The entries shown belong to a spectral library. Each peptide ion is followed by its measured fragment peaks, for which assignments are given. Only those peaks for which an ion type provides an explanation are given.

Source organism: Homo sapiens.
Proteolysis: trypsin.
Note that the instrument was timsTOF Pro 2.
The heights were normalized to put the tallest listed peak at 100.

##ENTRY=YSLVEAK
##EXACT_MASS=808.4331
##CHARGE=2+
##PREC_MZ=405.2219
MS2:
218.154: 14.1% y2
347.189: 24.7% y3
429.241: 12.7% y4-NH3
446.264: 31.0% y4
559.344: 64.4% y5
646.373: 100.0% y6
END
Confidence in the match: 98%